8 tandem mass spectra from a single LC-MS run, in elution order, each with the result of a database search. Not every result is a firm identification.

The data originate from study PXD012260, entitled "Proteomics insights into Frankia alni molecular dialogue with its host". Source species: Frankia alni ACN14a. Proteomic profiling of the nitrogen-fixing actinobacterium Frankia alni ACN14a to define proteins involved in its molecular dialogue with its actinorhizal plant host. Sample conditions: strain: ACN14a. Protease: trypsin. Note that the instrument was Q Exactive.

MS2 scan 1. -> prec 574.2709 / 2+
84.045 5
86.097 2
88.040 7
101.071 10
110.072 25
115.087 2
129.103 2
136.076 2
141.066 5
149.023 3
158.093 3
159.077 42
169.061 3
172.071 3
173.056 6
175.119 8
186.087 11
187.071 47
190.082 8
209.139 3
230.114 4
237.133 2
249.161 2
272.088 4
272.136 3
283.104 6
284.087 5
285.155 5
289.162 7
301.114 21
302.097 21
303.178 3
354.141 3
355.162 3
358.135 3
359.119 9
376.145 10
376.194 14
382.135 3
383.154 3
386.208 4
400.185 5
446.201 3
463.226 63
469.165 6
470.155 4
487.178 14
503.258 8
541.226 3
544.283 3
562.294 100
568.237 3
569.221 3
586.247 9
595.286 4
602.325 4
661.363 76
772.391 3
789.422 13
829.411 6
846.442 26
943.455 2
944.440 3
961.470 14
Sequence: DADGQVVSSGGR, very high, 99%
Fragment ions:
84.045 5 <imm Q-17>
86.097 2 <?>
88.040 7 <a1>
101.071 10 <imm Q>
110.072 25 <?>
115.087 2 <?>
129.103 2 <?>
136.076 2 <?>
141.066 5 <?>
149.023 3 <?>
158.093 3 <y1-17>
159.077 42 <a2>
169.061 3 <b2-18>
172.071 3 <?>
173.056 6 <internal DG>
175.119 8 <y1>
186.087 11 <internal GQ>
187.071 47 <b2>
190.082 8 <?>
209.139 3 <?>
230.114 4 <?>
237.133 2 <?>
249.161 2 <?>
272.088 4 <?>
272.136 3 <y3-17>
283.104 6 <?>
284.087 5 <b3-18>
285.155 5 <internal GQV>
289.162 7 <y3>
301.114 21 <internal DGQ>
302.097 21 <b3>
303.178 3 <?>
354.141 3 <?>
355.162 3 <?>
358.135 3 <?>
359.119 9 <b4>
376.145 10 <?>
376.194 14 <y4>
382.135 3 <?>
383.154 3 <?>
386.208 4 <y8-18^2>
400.185 5 <internal DGQV>
446.201 3 <y5-17>
463.226 63 <y5>
469.165 6 <b5-18>
470.155 4 <b5-17>
487.178 14 <b5>
503.258 8 <?>
541.226 3 <?>
544.283 3 <y6-18>
562.294 100 <y6>
568.237 3 <b6-18>
569.221 3 <b6-17>
586.247 9 <b6>
595.286 4 <?>
602.325 4 <?>
661.363 76 <y7>
772.391 3 <y8-17>
789.422 13 <y8>
829.411 6 <y9-17>
846.442 26 <y9>
943.455 2 <y10-18>
944.440 3 <y10-17>
961.470 14 <y10>

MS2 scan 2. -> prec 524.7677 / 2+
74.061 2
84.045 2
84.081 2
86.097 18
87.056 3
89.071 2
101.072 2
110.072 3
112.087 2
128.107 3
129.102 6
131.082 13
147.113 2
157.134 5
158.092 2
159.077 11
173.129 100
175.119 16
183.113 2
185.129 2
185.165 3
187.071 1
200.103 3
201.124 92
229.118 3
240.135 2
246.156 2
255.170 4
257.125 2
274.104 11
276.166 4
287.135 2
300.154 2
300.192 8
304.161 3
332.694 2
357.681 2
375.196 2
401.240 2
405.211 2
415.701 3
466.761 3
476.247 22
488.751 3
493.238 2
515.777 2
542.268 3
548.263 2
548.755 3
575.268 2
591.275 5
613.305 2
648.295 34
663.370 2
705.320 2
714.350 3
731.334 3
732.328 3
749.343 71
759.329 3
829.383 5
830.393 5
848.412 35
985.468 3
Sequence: SLVTGDTAER, very high, 99%
Fragment ions:
74.061 2 <imm T>
84.045 2 <imm E-18>
84.081 2 <?>
86.097 18 <imm L/I>
87.056 3 <?>
89.071 2 <?>
101.072 2 <?>
110.072 3 <?>
112.087 2 <imm R-17>
128.107 3 <?>
129.102 6 <?>
131.082 13 <internal TG-28>
147.113 2 <?>
157.134 5 <?>
158.092 2 <y1-17>
159.077 11 <internal TG>
173.129 100 <a2>
175.119 16 <y1>
183.113 2 <b2-18>
185.129 2 <?>
185.165 3 <?>
187.071 1 <?>
200.103 3 <?>
201.124 92 <b2>
229.118 3 <?>
240.135 2 <?>
246.156 2 <?>
255.170 4 <?>
257.125 2 <?>
274.104 11 <internal TGD>
276.166 4 <?>
287.135 2 <y2-17>
300.154 2 <?>
300.192 8 <b3>
304.161 3 <y2>
332.694 2 <?>
357.681 2 <?>
375.196 2 <y3>
401.240 2 <b4>
405.211 2 <?>
415.701 3 <y8-18^2>
466.761 3 <?>
476.247 22 <y4>
488.751 3 <?>
493.238 2 <?>
515.777 2 <?>
542.268 3 <?>
548.263 2 <?>
548.755 3 <?>
575.268 2 <?>
591.275 5 <y5>
613.305 2 <?>
648.295 34 <y6>
663.370 2 <?>
705.320 2 <?>
714.350 3 <?>
731.334 3 <y7-18>
732.328 3 <?>
749.343 71 <y7>
759.329 3 <?>
829.383 5 <?>
830.393 5 <y8-18>
848.412 35 <y8>
985.468 3 <?>

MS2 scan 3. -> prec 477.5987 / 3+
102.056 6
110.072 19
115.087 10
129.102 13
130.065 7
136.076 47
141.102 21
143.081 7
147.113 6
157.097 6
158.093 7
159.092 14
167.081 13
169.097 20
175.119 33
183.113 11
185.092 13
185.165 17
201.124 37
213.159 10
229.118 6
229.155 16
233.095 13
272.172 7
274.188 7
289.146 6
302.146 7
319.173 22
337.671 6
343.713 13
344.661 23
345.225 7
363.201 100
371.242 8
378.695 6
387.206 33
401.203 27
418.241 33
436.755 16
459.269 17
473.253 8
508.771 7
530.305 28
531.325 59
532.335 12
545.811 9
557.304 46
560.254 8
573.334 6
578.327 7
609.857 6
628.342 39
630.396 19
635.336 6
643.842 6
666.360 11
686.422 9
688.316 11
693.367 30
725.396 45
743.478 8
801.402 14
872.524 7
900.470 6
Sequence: VGEHHQLVLVSGR, very high, 99%
Fragment ions:
102.056 6 <imm E>
110.072 19 <imm H>
115.087 10 <?>
129.102 13 <a2>
130.065 7 <?>
136.076 47 <?>
141.102 21 <?>
143.081 7 <?>
147.113 6 <?>
157.097 6 <b2>
158.093 7 <y1-17>
159.092 14 <?>
167.081 13 <?>
169.097 20 <?>
175.119 33 <y1>
183.113 11 <?>
185.092 13 <?>
185.165 17 <?>
201.124 37 <?>
213.159 10 <?>
229.118 6 <?>
229.155 16 <?>
233.095 13 <?>
272.172 7 <?>
274.188 7 <?>
289.146 6 <?>
302.146 7 <y3-17>
319.173 22 <y3>
337.671 6 <?>
343.713 13 <?>
344.661 23 <b6^2>
345.225 7 <?>
363.201 100 <?>
371.242 8 <?>
378.695 6 <?>
387.206 33 <?>
401.203 27 <b7^2>
418.241 33 <y4>
436.755 16 <?>
459.269 17 <?>
473.253 8 <?>
508.771 7 <?>
530.305 28 <?>
531.325 59 <y5>
532.335 12 <?>
545.811 9 <?>
557.304 46 <?>
560.254 8 <b5>
573.334 6 <y10^2>
578.327 7 <?>
609.857 6 <?>
628.342 39 <?>
630.396 19 <y6>
635.336 6 <?>
643.842 6 <?>
666.360 11 <y12^2>
686.422 9 <?>
688.316 11 <b6>
693.367 30 <?>
725.396 45 <?>
743.478 8 <y7>
801.402 14 <b7>
872.524 7 <?>
900.470 6 <b8>

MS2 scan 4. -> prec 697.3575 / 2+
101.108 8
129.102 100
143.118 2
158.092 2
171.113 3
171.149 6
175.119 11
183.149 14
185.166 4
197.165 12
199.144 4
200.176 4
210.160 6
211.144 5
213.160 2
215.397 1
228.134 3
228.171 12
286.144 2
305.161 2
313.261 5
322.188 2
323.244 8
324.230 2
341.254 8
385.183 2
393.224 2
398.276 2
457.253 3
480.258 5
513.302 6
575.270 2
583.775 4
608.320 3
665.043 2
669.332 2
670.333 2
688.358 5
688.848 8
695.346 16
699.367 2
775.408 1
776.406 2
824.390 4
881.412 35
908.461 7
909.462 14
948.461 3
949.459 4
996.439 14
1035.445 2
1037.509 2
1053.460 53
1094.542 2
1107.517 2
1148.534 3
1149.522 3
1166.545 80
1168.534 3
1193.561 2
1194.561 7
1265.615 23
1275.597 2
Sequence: KVLGDGESQSAFR, very high, 99%
Fragment ions:
101.108 8 <a1>
129.102 100 <?>
143.118 2 <?>
158.092 2 <y1-17>
171.113 3 <?>
171.149 6 <?>
175.119 11 <y1>
183.149 14 <?>
185.166 4 <internal VL-28>
197.165 12 <?>
199.144 4 <?>
200.176 4 <a2>
210.160 6 <b2-18>
211.144 5 <b2-17>
213.160 2 <internal VL>
215.397 1 <?>
228.134 3 <?>
228.171 12 <b2>
286.144 2 <?>
305.161 2 <y2-17>
313.261 5 <a3>
322.188 2 <y2>
323.244 8 <b3-18>
324.230 2 <b3-17>
341.254 8 <b3>
385.183 2 <?>
393.224 2 <y3>
398.276 2 <b4>
457.253 3 <?>
480.258 5 <y4>
513.302 6 <b5>
575.270 2 <?>
583.775 4 <y11^2>
608.320 3 <y5>
665.043 2 <?>
669.332 2 <?>
670.333 2 <?>
688.358 5 <parent-18^2>
688.848 8 <parent-17^2>
695.346 16 <y6>
699.367 2 <b7>
775.408 1 <?>
776.406 2 <?>
824.390 4 <y7>
881.412 35 <y8>
908.461 7 <?>
909.462 14 <?>
948.461 3 <?>
949.459 4 <?>
996.439 14 <y9>
1035.445 2 <y10-18>
1037.509 2 <?>
1053.460 53 <y10>
1094.542 2 <?>
1107.517 2 <?>
1148.534 3 <y11-18>
1149.522 3 <y11-17>
1166.545 80 <y11>
1168.534 3 <?>
1193.561 2 <?>
1194.561 7 <?>
1265.615 23 <y12>
1275.597 2 <?>
Further peaks fit a co-eluting peptide: AVGAGGAPAAPDAGGPR, charge 2, m/z 696.36; its peaks: 171.113 (b2), 228.134 (b3), 457.253 (y5), 669.332 (y7), 908.461 (y10)

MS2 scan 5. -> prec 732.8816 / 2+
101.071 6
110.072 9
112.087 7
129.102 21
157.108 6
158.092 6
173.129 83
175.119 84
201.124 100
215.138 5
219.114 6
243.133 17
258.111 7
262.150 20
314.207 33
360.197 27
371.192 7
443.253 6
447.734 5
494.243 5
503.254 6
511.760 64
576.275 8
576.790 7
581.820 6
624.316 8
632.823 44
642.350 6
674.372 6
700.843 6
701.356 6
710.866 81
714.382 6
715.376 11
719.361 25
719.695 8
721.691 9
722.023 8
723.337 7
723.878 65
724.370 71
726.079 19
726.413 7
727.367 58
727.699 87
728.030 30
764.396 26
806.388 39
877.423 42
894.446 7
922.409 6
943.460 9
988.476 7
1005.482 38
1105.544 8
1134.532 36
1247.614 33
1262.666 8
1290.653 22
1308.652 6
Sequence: TVLEQASGYRGQR, very high, 99%
Fragment ions:
101.071 6 <imm Q>
110.072 9 <?>
112.087 7 <imm R-17>
129.102 21 <?>
157.108 6 <y1-18>
158.092 6 <y1-17>
173.129 83 <a2>
175.119 84 <y1>
201.124 100 <b2>
215.138 5 <internal LE-28>
219.114 6 <?>
243.133 17 <internal LE>
258.111 7 <internal EQ>
262.150 20 <?>
314.207 33 <b3>
360.197 27 <y3>
371.192 7 <internal LEQ>
443.253 6 <b4>
447.734 5 <y8^2>
494.243 5 <?>
503.254 6 <y9-17^2>
511.760 64 <y9^2>
576.275 8 <y10^2>
576.790 7 <?>
581.820 6 <?>
624.316 8 <y11-17^2>
632.823 44 <y11^2>
642.350 6 <b6>
674.372 6 <?>
700.843 6 <?>
701.356 6 <?>
710.866 81 <?>
714.382 6 <?>
715.376 11 <?>
719.361 25 <y6-17>
719.695 8 <?>
721.691 9 <?>
722.023 8 <?>
723.337 7 <?>
723.878 65 <parent-18^2>
724.370 71 <parent-17^2>
726.079 19 <?>
726.413 7 <?>
727.367 58 <?>
727.699 87 <?>
728.030 30 <?>
764.396 26 <?>
806.388 39 <y7-17>
877.423 42 <y8-17>
894.446 7 <y8>
922.409 6 <?>
943.460 9 <?>
988.476 7 <?>
1005.482 38 <y9-17>
1105.544 8 <b10>
1134.532 36 <y10-17>
1247.614 33 <y11-17>
1262.666 8 <?>
1290.653 22 <b12>
1308.652 6 <?>

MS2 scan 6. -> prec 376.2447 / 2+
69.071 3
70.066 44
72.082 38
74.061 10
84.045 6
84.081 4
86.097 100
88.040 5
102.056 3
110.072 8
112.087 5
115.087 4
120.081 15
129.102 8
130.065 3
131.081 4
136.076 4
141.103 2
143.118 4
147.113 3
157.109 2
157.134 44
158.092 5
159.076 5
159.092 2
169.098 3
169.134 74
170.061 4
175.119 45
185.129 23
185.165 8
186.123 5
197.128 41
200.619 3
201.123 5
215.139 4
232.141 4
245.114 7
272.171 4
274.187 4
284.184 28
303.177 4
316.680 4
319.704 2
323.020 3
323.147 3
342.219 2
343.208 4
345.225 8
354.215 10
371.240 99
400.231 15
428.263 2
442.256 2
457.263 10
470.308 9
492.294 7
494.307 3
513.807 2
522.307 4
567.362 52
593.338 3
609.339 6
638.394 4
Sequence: IAPVPVR, low, 50%; else LAPVPVR, low, 50%
I/L variants: identical fragment masses.
Fragment ions under the best match:
69.071 3 <?>
70.066 44 <imm P>
72.082 38 <imm V>
74.061 10 <?>
84.045 6 <?>
84.081 4 <?>
86.097 100 <imm L/I>
88.040 5 <?>
102.056 3 <?>
110.072 8 <?>
112.087 5 <imm R-17>
115.087 4 <?>
120.081 15 <?>
129.102 8 <?>
130.065 3 <?>
131.081 4 <?>
136.076 4 <?>
141.103 2 <internal AP-28>
143.118 4 <?>
147.113 3 <?>
157.109 2 <y1-18>
157.134 44 <a2>
158.092 5 <y1-17>
159.076 5 <?>
159.092 2 <?>
169.098 3 <internal AP>
169.134 74 <internal PV-28>
170.061 4 <?>
175.119 45 <y1>
185.129 23 <b2>
185.165 8 <?>
186.123 5 <?>
197.128 41 <internal PV>
200.619 3 <?>
201.123 5 <?>
215.139 4 <?>
232.141 4 <?>
245.114 7 <?>
272.171 4 <?>
274.187 4 <y2>
284.184 28 <y5^2>
303.177 4 <?>
316.680 4 <?>
319.704 2 <y6^2>
323.020 3 <?>
323.147 3 <?>
342.219 2 <?>
343.208 4 <?>
345.225 8 <?>
354.215 10 <y3-17>
371.240 99 <y3>
400.231 15 <?>
428.263 2 <?>
442.256 2 <?>
457.263 10 <?>
470.308 9 <y4>
492.294 7 <?>
494.307 3 <?>
513.807 2 <?>
522.307 4 <?>
567.362 52 <y5>
593.338 3 <?>
609.339 6 <?>
638.394 4 <y6>

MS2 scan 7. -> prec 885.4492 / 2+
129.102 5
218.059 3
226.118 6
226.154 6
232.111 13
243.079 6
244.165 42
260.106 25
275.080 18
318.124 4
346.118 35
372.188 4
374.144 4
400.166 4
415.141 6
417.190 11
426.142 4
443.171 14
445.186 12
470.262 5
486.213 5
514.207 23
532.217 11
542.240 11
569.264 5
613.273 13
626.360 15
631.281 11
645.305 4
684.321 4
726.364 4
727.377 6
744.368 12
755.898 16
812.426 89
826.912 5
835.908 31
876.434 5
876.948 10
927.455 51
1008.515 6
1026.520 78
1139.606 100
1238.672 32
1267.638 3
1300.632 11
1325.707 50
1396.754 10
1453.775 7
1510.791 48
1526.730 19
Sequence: VC[Carbamidomethyl]GGASVIVDGERPEPK, very high, 99%
Fragment ions:
129.102 5 <y1-18>
218.059 3 <internal C[Carbamidomethyl]G>
226.118 6 <?>
226.154 6 <y2-18>
232.111 13 <a2>
243.079 6 <?>
244.165 42 <y2>
260.106 25 <b2>
275.080 18 <internal C[Carbamidomethyl]GG>
318.124 4 <?>
346.118 35 <internal C[Carbamidomethyl]GGA>
372.188 4 <?>
374.144 4 <b4>
400.166 4 <?>
415.141 6 <?>
417.190 11 <a5>
426.142 4 <?>
443.171 14 <?>
445.186 12 <b5>
470.262 5 <y4>
486.213 5 <?>
514.207 23 <b6-18>
532.217 11 <b6>
542.240 11 <?>
569.264 5 <?>
613.273 13 <b7-18>
626.360 15 <y5>
631.281 11 <b7>
645.305 4 <?>
684.321 4 <?>
726.364 4 <b8-18>
727.377 6 <y14^2>
744.368 12 <b8>
755.898 16 <y15^2>
812.426 89 <y7>
826.912 5 <y16-18^2>
835.908 31 <y16^2>
876.434 5 <parent-18^2>
876.948 10 <?>
927.455 51 <y8>
1008.515 6 <y9-18>
1026.520 78 <y9>
1139.606 100 <y10>
1238.672 32 <y11>
1267.638 3 <?>
1300.632 11 <b13>
1325.707 50 <y12>
1396.754 10 <y13>
1453.775 7 <y14>
1510.791 48 <y15>
1526.730 19 <b15>

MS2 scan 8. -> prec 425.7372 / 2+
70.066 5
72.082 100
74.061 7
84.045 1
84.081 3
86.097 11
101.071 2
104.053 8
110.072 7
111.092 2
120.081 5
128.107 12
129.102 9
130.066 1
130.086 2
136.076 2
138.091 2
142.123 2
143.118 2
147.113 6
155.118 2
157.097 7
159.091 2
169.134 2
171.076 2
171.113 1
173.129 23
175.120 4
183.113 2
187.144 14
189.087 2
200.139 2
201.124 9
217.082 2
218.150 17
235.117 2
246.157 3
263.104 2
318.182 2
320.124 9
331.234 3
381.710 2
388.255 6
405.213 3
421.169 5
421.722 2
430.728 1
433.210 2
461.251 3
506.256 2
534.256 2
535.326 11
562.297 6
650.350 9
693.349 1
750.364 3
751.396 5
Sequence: VTDFGIAK, very high, 99%
Fragment ions:
70.066 5 <?>
72.082 100 <imm V>
74.061 7 <imm T>
84.045 1 <?>
84.081 3 <imm K-17>
86.097 11 <imm L/I>
101.071 2 <?>
104.053 8 <?>
110.072 7 <?>
111.092 2 <?>
120.081 5 <imm F>
128.107 12 <?>
129.102 9 <y1-18>
130.066 1 <?>
130.086 2 <y1-17>
136.076 2 <?>
138.091 2 <?>
142.123 2 <?>
143.118 2 <internal GI-28>
147.113 6 <y1>
155.118 2 <?>
157.097 7 <?>
159.091 2 <?>
169.134 2 <?>
171.076 2 <?>
171.113 1 <internal GI>
173.129 23 <a2>
175.120 4 <?>
183.113 2 <b2-18>
187.144 14 <?>
189.087 2 <internal TD-28>
200.139 2 <y2-18>
201.124 9 <b2>
217.082 2 <internal TD>
218.150 17 <y2>
235.117 2 <?>
246.157 3 <?>
263.104 2 <internal DF>
318.182 2 <internal FGI>
320.124 9 <internal DFG>
331.234 3 <y3>
381.710 2 <?>
388.255 6 <y4>
405.213 3 <?>
421.169 5 <internal TDFG>
421.722 2 <?>
430.728 1 <?>
433.210 2 <internal DFGI>
461.251 3 <?>
506.256 2 <?>
534.256 2 <?>
535.326 11 <y5>
562.297 6 <?>
650.350 9 <y6>
693.349 1 <?>
750.364 3 <?>
751.396 5 <y7>